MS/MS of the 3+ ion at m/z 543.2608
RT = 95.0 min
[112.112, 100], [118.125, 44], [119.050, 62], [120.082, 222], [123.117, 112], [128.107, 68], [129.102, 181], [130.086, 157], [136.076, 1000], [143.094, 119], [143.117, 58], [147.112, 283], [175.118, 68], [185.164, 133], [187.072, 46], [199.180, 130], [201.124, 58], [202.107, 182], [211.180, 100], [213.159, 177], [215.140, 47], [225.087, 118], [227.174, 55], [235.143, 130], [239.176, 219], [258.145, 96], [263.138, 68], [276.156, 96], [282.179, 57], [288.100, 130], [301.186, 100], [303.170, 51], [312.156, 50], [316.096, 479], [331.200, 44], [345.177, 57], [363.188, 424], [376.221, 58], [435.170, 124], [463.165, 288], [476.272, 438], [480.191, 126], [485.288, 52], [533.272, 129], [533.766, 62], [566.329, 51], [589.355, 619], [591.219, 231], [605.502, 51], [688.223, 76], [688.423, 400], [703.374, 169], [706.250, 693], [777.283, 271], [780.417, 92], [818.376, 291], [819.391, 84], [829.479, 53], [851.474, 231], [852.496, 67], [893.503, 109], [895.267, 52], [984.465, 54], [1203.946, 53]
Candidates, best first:
1) [Delta:H(2)C(2)]-C[Carbamidomethyl]EFQDAYVLLSEK - 0.90
Mods: an acetaldehyde adduct on the N-terminus and carbamidomethylation on C1
Calculated mass: 1626.7600 Da
Backbone bonds with an ion: 11 of 12
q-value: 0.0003
From protein: 60 kDa heat shock protein, mitochondrial (Hspd1, P63038)
Protein positions: 237-249
Species: Mus musculus
Measured neutral mass: 1626.761 Da
Order taken from the database: C1-E2
Labelled peaks: 120.082 -> immonium F, 129.102 -> y1-H2O, 130.086 -> y1-NH3, 136.076 -> immonium Y, 147.112 -> y1, 185.164 -> internal-VL-CO, 187.072 -> internal-DA, 199.180 -> internal-LL-CO, 201.124 -> internal-LS, 213.159 -> internal-VL, 227.174 -> internal-LL, 235.143 -> internal-YV-CO, 258.145 -> y2-H2O, 263.138 -> internal-YV, 276.156 -> y2, 288.100 -> a2, 316.096 -> b2, 345.177 -> y3-H2O, 363.188 -> y3, 376.221 -> internal-YVL, 435.170 -> a3, 463.165 -> b3, 476.272 -> y4, 589.355 -> y5, 591.219 -> b4, 688.423 -> y6, 706.250 -> b5, 777.283 -> b6, 851.474 -> y7

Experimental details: Sample origin: Mus musculus. Sample conditions: strain: C57BL/6; material: jejunum enterocytes. Cleaved with trypsin. Precursors were fragmented using HCD.